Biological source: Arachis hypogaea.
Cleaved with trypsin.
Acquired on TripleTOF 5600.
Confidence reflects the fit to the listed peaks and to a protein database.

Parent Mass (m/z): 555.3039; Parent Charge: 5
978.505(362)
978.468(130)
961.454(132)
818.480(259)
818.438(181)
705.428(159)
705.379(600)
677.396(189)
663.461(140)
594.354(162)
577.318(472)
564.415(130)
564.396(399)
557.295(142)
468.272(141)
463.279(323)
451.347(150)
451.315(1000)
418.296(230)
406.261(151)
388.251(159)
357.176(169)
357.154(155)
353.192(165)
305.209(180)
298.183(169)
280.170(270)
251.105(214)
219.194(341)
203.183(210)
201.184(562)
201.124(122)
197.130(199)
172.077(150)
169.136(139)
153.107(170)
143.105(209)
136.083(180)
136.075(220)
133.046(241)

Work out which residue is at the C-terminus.
Lysine, written K.

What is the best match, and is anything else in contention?
[iTRAQ8plex]-TGNQIC[Carbamidomethyl]PVTVLQDYSEVIK[iTRAQ8plex]
Chance of being right: 99%

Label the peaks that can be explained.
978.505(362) [b6+]
978.468(130) [n/a]
961.454(132) [b6-NH3+]
818.480(259) [b5+]
818.438(181) [n/a]
705.428(159) [n/a]
705.379(600) [b4+]
677.396(189) [n/a]
663.461(140) [y3+]
594.354(162) [n/a]
577.318(472) [b3+]
564.415(130) [n/a]
564.396(399) [y2+]
557.295(142) [n/a]
468.272(141) [n/a]
463.279(323) [b2+]
451.347(150) [n/a]
451.315(1000) [y1+]
418.296(230) [n/a]
406.261(151) [b1+]
388.251(159) [y4-NH3++]
357.176(169) [int LQD]
357.154(155) [int C[Carbamidomethyl]PV]
353.192(165) [n/a]
305.209(180) [tag ion]
298.183(169) [n/a]
280.170(270) [n/a]
251.105(214) [n/a]
219.194(341) [n/a]
203.183(210) [n/a]
201.184(562) [n/a]
201.124(122) [n/a]
197.130(199) [n/a]
172.077(150) [n/a]
169.136(139) [n/a]
153.107(170) [n/a]
143.105(209) [n/a]
136.083(180) [n/a]
136.075(220) [imm. Y]
133.046(241) [n/a]